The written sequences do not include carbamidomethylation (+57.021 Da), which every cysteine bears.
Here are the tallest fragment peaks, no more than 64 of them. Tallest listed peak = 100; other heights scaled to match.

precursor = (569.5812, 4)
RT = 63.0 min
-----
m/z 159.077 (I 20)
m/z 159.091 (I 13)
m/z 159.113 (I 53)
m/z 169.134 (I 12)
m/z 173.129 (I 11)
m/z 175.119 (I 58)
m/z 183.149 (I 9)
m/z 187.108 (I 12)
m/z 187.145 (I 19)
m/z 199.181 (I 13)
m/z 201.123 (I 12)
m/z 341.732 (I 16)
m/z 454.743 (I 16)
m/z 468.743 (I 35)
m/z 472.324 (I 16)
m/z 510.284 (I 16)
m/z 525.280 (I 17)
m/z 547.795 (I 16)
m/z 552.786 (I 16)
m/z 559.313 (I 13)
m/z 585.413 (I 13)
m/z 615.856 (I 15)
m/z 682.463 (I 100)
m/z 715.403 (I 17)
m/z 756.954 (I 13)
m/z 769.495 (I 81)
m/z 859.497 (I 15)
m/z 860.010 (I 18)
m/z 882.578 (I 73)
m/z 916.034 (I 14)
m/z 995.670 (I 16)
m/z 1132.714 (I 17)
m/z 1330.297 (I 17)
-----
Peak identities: y1 +R at 175.119, y4 +ALL at 472.324, y5 +L at 585.413, y6 +P at 682.463, y6^2+ at 341.732, y7 +S at 769.495, y8 +L at 882.578, y9 +L at 995.670, y10 +H at 1132.714, y14^2+ at 756.954, b2 +AS at 159.077, b6 at 559.313, SV-CO internal at 159.113, VT-CO internal at 173.129, SV internal at 187.108, VT internal at 201.123
Top candidate: ASSVTLGFHTAAHLLSPLALLR (very strong, 99%)
Modifications: none | Chemical formula: C104H171N29O28 | Calculated monoisotopic mass: 2274.2848 Da | Error: +4.8 ppm | Explained intensity: 65% | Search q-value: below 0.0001 | Protein match: Major facilitator superfamily domain-containing protein 10 (Mfsd10, Q9D2V8) | Position in protein: 233-254 | Taxon: Mus musculus | Measured neutral mass: 2274.296 Da | Residues the ladder does not order: A1-S2, S3-L6, G7-F8, H9-A12, A19-L21

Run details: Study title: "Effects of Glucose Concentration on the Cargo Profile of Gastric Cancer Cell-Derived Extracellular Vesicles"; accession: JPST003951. Sample: Mus musculus. Recorded for this sample: strain: GAN-KP gastric cancer cells; material: extracellular vesicles from conditioned medium. Digestion was done with trypsin. Analysis was carried out on Q Exactive.